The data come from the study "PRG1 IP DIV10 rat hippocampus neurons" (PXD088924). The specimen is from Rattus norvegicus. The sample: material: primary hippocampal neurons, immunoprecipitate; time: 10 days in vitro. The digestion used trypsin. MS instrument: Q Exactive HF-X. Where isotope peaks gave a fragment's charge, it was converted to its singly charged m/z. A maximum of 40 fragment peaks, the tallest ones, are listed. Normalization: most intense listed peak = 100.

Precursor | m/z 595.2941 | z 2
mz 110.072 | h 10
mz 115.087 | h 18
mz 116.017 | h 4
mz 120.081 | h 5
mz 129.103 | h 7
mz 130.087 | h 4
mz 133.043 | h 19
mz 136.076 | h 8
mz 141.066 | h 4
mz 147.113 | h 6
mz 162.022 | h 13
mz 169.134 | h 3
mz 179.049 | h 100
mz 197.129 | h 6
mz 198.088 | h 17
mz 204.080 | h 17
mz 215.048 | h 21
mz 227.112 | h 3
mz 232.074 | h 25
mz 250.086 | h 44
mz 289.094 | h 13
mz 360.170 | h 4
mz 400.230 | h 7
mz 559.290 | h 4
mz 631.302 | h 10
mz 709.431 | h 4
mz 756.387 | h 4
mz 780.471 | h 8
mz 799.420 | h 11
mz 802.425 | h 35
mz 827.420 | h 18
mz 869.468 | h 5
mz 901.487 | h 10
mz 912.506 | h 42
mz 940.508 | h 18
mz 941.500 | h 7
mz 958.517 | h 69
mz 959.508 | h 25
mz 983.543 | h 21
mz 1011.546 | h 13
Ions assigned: imm C(cam) = 133.04, PV-CO internal = 169.13, y1 = 179.05, PV internal = 197.13, a2 = 204.08, b2 = 232.07, y2 = 250.09, b3 = 289.09, GVSR internal = 400.23, y5 = 559.29, b6 = 631.30, a8 = 799.42, y7 = 802.43, b8 = 827.42, y8 = 901.49, a9 = 912.51, b9 = 940.51, y9-NH3 = 941.50, y9 = 958.52, a10 = 983.54, b10 = 1011.55
Call: AC[+57.0215]GVSRPVIAC[+57.0215] [high, 99%]
Molecular formula: C48H84N16O15S2
Error: -0.6 ppm
Backbone bonds with an ion: 7 of 10
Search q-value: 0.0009
Stretches of unproven order: A1-C2, S5-R6, P7-V8